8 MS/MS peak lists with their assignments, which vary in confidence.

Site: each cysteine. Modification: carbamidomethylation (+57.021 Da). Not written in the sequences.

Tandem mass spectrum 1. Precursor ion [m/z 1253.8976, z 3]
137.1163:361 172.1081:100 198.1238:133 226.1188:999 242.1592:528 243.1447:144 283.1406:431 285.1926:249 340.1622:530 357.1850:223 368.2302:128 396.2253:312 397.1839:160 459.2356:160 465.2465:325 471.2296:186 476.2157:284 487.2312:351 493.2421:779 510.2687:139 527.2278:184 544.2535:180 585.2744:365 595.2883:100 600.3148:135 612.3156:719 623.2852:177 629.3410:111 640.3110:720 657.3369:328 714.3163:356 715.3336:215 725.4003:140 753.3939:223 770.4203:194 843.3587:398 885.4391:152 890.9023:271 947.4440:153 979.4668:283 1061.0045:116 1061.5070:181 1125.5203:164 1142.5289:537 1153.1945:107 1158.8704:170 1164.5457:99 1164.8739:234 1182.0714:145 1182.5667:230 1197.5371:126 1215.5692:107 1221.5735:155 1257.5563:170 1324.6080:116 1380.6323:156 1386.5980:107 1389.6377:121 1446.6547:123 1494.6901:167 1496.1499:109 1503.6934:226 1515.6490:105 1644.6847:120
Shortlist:
- LGPQNFIDETS[Phospho]DIENLLK[Label:13C(6)15N(2)]EEEDYK[Label:13C(6)15N(2)]EENNDSK[Label:13C(6)15N(2)], probability 65%
- LGPQNFIDET[Phospho]SDIENLLK[Label:13C(6)15N(2)]EEEDYK[Label:13C(6)15N(2)]EENNDSK[Label:13C(6)15N(2)], probability 30%
The peaks do not settle the modification site.
Protein: Ribosome biogenesis protein BMS1 homolog (BMS1, Q14692)
Location: 629-659
Assignments under the best match:
mz,ion
242.1592,y2
357.1850,y3
471.2296,y4
585.2744,y5
714.3163,y6
843.3587,y7
979.4668,y8
1142.5289,y9
1257.5563,y10
1386.5980,y11
1515.6490,y12
1644.6847,y13
890.9023,y14++
947.4440,y15++
1061.0045,y17++
1125.5203,y18++
1182.0714,y19++
396.2253,b4
510.2687,b5
657.3369,b6
770.4203,b7
885.4391,b8
137.1163,y1-H2O
340.1622,y3-NH3
1324.6080,y22-H3PO4++
1446.6547,y24-H3PO4++
493.2421,b5-NH3
640.3110,b6-NH3
753.3939,b7-NH3
368.2302,a4
629.3410,a6
198.1238,internal-PQ-CO
226.1188,internal-PQ
283.1406,internal-GPQ
397.1839,internal-GPQN
487.2312,internal-PQNF
544.2535,internal-EDYK[Label:13C(6)15N(2)]
600.3148,internal-PQNFI
715.3336,internal-PQNFID
1061.5070,y17++ M+1
1182.5667,y19++ M+1

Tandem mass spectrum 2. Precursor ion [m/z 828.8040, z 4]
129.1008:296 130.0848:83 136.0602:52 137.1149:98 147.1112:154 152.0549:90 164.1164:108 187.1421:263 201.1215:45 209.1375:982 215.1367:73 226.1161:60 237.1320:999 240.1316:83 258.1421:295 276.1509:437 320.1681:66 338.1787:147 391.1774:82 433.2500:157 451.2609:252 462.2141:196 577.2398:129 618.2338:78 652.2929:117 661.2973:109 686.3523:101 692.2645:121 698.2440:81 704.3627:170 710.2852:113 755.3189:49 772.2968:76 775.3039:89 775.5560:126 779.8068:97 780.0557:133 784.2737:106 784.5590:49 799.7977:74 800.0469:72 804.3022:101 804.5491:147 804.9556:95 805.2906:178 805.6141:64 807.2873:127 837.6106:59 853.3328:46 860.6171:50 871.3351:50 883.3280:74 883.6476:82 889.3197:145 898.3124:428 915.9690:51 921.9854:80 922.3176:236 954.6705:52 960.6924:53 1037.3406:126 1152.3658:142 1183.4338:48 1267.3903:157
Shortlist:
- HVTLPSS[Phospho]PRS[Phospho]NT[Phospho]PMGDKDDDDDDDADEK, probability 75%
- HVTLPS[Phospho]SPRS[Phospho]NT[Phospho]PMGDKDDDDDDDADEK, probability 15%
- HVTLPS[Phospho]S[Phospho]PRSNT[Phospho]PMGDKDDDDDDDADEK, probability 5%
- HVTLPS[Phospho]S[Phospho]PRS[Phospho]NTPMGDKDDDDDDDADEK, probability 5%
The peaks do not settle the modification site.
Protein: E3 ubiquitin-protein ligase UBR4 (UBR4, Q5T4S7)
Location: 2713-2740
Assignments under the best match:
mz,ion
147.1112,y1
276.1509,y2
391.1774,y3
462.2141,y4
577.2398,y5
692.2645,y6
807.2873,y7
922.3176,y8
1037.3406,y9
1152.3658,y10
1267.3903,y11
698.2440,y12++
784.2737,y14++
898.3124,y16++
837.6106,y21+++
237.1320,b2
338.1787,b3
451.2609,b4
129.1008,y1-H2O
130.0848,y1-NH3
258.1421,y2-H2O
889.3197,y16-H2O++
320.1681,b3-H2O
433.2500,b4-H2O
704.3627,b7-H3PO4
710.2852,b12-H3PO4++
209.1375,a2
804.3022,p-H3PO4++++
187.1421,internal-TL-CO
201.1215,internal-VT
215.1367,internal-TL
804.5491,p-H3PO4++++ M+1

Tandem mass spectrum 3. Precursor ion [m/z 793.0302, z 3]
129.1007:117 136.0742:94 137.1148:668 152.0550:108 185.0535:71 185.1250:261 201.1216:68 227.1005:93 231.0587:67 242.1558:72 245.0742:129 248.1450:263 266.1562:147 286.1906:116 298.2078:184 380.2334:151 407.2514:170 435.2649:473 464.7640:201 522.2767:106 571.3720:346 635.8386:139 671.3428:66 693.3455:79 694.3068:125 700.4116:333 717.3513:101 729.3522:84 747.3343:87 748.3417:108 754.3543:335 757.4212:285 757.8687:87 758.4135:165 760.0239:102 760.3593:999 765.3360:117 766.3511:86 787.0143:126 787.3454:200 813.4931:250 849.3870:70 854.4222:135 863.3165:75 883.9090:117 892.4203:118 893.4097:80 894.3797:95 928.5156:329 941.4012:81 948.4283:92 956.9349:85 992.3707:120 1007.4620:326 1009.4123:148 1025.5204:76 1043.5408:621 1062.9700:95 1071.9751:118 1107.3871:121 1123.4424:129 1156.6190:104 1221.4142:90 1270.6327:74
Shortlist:
- K[Label:13C(6)15N(2)]ETES[Phospho]EAEDNLDDLEK[Label:13C(6)15N(2)]HLR[Label:13C(6)15N(4)], probability 98%
Chemical formula: C75[13C]18H152N19[15N]8O42P
Protein: Serine/arginine repetitive matrix protein 1 (SRRM1, Q8IYB3)
Location: 870-888
Order not shown by the fragments: K1-E2, T3-E4, S5-A7
Assignments:
mz,ion
185.1250,y1
298.2078,y2
435.2649,y3
571.3720,y4
286.1906,y4++
700.4116,y5
813.4931,y6
407.2514,y6++
928.5156,y7
464.7640,y7++
1043.5408,y8
522.2767,y8++
1156.6190,y9
635.8386,y10++
693.3455,y11++
757.8687,y12++
941.4012,y15++
266.1562,b2
863.3165,b7
992.3707,b8
1107.3871,b9
1221.4142,b10
1025.5204,y8-H2O
849.3870,y14-NH3++
892.4203,y15-H3PO4++
956.9349,y16-H3PO4++
1007.4620,y17-H3PO4++
1071.9751,y18-H3PO4++
248.1450,b2-H2O
694.3068,b6-H3PO4
765.3360,b7-H3PO4
894.3797,b8-H3PO4
1009.4123,b9-H3PO4
1123.4424,b10-H3PO4
760.3593,p-H3PO4+++
787.0143,p-H2O+++
787.3454,p-NH3+++
231.0587,internal-DD
245.0742,internal-ED
766.3511,b7-H3PO4 M+1

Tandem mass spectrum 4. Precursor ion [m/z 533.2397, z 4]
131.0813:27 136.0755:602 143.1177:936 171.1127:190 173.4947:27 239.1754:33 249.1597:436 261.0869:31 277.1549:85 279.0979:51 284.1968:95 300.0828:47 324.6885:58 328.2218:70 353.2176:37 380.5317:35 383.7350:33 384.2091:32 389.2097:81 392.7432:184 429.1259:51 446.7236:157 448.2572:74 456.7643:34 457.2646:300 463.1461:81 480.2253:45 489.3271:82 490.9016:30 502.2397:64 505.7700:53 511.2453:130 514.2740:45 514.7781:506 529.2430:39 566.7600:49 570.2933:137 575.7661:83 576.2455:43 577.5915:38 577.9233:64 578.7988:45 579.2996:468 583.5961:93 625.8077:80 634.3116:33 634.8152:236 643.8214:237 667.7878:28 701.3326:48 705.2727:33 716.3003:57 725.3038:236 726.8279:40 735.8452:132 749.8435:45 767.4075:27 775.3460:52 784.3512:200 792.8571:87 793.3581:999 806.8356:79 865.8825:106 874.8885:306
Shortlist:
- GLLYDS[Phospho]DEEDEER[Label:13C(6)15N(4)]PAR[Label:13C(6)15N(4)]K[Label:13C(6)15N(2)], probability 99%
Chemical formula: C66[13C]18H133N14[15N]10O37P
Protein: DNA replication licensing factor MCM2 (MCM2, P49736)
Location: 134-150
Order not shown by the fragments: G1-L2, Y4-S6, P14-K17
Assignments:
mz,ion
489.3271,y4
328.2218,y5++
392.7432,y6++
457.2646,y7++
514.7781,y8++
579.2996,y9++
643.8214,y10++
701.3326,y11++
171.1127,b2
284.1968,b3
383.7350,y6-H2O++
448.2572,y7-H2O++
505.7700,y8-H2O++
570.2933,y9-H2O++
634.8152,y10-H2O++
735.8452,y12-H3PO4++
793.3581,y13-H3PO4++
874.8885,y14-H3PO4++
143.1177,a2
249.1597,internal-LY-CO
277.1549,internal-LY
279.0979,internal-YD
136.0755,Imm-Y

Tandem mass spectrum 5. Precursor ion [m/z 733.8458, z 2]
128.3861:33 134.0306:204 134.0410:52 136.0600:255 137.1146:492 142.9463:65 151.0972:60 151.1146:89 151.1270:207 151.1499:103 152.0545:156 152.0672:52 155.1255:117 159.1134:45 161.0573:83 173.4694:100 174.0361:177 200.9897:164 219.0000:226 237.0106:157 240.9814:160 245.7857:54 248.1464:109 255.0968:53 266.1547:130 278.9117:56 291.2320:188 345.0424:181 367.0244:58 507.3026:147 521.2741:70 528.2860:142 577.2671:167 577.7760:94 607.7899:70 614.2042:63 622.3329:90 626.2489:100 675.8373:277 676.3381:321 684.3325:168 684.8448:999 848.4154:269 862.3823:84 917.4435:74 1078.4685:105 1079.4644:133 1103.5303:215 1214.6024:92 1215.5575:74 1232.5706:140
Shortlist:
- K[Label:13C(6)15N(2)]ESVS[Phospho]PEDSEK[Label:13C(6)15N(2)]K[Label:13C(6)15N(2)], probability 95%
Chemical formula: C38[13C]18H96N9[15N]6O27P
Protein: Replication factor C subunit 1 (RFC1, P35251)
Location: 364-375
Order not shown by the fragments: K1-E2, S3-S5, P6-E7, S9-E10
Assignments:
mz,ion
155.1255,y1
291.2320,y2
507.3026,y4
622.3329,y5
848.4154,y7
266.1547,b2
137.1146,y1-H2O
917.4435,y8-H3PO4
1103.5303,y10-H3PO4
1232.5706,y11-H3PO4
248.1464,b2-H2O
521.2741,b5-H3PO4
862.3823,b8-H3PO4
1078.4685,b10-H3PO4
607.7899,b11-H3PO4++
684.8448,p-H3PO4++
1079.4644,b10-H3PO4 M+1

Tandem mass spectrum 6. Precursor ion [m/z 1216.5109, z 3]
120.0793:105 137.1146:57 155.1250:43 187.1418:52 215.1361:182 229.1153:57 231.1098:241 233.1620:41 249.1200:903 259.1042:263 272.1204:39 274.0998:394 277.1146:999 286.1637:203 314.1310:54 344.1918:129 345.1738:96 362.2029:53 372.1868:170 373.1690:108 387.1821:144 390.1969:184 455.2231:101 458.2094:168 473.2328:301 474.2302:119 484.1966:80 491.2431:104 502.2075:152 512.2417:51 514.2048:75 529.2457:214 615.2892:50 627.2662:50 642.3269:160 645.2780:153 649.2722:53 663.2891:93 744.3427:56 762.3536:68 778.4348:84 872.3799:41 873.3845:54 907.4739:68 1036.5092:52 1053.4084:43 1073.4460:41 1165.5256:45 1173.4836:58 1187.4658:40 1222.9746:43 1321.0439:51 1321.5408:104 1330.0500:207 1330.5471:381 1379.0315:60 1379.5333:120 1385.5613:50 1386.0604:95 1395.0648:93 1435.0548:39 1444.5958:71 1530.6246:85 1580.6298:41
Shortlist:
- EFITGDVEPTDAESEWHS[Phospho]ENEEEEK[Label:13C(6)15N(2)]LAGDMK[Label:13C(6)15N(2)], probability 90%
- EFITGDVEPTDAES[Phospho]EWHSENEEEEK[Label:13C(6)15N(2)]LAGDMK[Label:13C(6)15N(2)], probability 10%
The peaks do not settle the modification site.
Chemical formula: C138[13C]12H224N33[15N]4O64PS
Protein: Nucleosome assembly protein 1-like 4 (NAP1L4, Q99733)
Location: 108-138
Order not shown by the fragments: G5-D6, E8-E22, G28-D29
Assignments under the best match:
mz,ion
155.1250,y1
286.1637,y2
458.2094,y4
529.2457,y5
642.3269,y6
778.4348,y7
907.4739,y8
1036.5092,y9
1173.4836,y30+++
277.1146,b2
390.1969,b3
491.2431,b4
663.2891,b6
762.3536,b7
137.1146,y1-H2O
872.3799,y15-H3PO4++
1330.0500,y23-H3PO4++
1435.0548,y24-NH3++
259.1042,b2-H2O
372.1868,b3-H2O
473.2328,b4-H2O
645.2780,b6-H2O
744.3427,b7-H2O
873.3845,b8-H2O
249.1200,a2
362.2029,a3
187.1418,internal-IT-CO
215.1361,internal-IT
229.1153,internal-VE
272.1204,internal-GDV
274.0998,internal-TGD
314.1310,internal-PTD
373.1690,internal-TGDV
387.1821,internal-ITGD
514.2048,internal-PTDAE
120.0793,Imm-F
474.2302,b4-H2O M+1
1330.5471,y23-H3PO4++ M+1

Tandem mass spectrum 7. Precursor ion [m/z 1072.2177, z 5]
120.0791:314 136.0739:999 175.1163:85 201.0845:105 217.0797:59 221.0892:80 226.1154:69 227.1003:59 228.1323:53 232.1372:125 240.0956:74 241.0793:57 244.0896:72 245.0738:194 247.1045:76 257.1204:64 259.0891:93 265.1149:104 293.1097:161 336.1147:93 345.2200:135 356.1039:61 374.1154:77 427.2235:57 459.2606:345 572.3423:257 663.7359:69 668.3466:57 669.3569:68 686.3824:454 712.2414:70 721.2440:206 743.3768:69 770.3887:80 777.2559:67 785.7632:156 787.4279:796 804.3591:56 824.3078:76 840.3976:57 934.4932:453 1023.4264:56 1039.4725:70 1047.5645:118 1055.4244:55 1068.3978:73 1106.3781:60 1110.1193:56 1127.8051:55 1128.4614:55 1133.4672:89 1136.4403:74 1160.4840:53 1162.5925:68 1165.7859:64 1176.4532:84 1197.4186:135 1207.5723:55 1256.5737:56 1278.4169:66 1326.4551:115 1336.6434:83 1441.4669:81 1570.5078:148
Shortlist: unknown

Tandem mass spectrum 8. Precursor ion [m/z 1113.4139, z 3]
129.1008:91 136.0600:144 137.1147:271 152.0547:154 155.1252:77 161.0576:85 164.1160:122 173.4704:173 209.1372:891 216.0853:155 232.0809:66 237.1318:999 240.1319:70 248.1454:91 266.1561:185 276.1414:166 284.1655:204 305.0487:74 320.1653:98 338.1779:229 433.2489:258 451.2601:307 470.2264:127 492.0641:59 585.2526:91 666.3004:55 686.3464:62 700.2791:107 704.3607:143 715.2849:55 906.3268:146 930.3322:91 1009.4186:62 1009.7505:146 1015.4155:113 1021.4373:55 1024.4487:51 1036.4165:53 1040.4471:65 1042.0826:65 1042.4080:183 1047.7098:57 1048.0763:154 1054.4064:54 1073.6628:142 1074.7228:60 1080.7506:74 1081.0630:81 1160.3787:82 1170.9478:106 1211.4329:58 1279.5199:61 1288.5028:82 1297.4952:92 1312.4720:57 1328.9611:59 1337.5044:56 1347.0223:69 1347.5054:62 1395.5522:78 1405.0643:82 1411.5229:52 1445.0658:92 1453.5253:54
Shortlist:
- HVTLPSS[Phospho]PR[Label:13C(6)15N(4)]S[Phospho]NT[Phospho]PMGDK[Label:13C(6)15N(2)]DDDDDDDADEK[Label:13C(6)15N(2)], probability 90%
Chemical formula: C104[13C]18H193N28[15N]8O64P3S
Protein: E3 ubiquitin-protein ligase UBR4 (UBR4, Q5T4S7)
Location: 2713-2740
Order not shown by the fragments: H1-V2, P5-T12, P13-D16, K17-D18, A25-D26
Assignments:
mz,ion
155.1252,y1
284.1655,y2
470.2264,y4
585.2526,y5
700.2791,y6
930.3322,y8
1160.3787,y10
1411.5229,y12
906.3268,y16++
237.1318,b2
338.1779,b3
451.2601,b4
137.1147,y1-H2O
266.1561,y2-H2O
320.1653,b3-H2O
433.2489,b4-H2O
704.3607,b7-H3PO4
715.2849,b12-H3PO4++
209.1372,a2
1080.7506,p-H3PO4+++

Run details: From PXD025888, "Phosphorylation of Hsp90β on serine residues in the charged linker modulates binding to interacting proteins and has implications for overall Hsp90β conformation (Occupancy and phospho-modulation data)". The sample was taken from Homo sapiens. Note that the instrument was Orbitrap Fusion.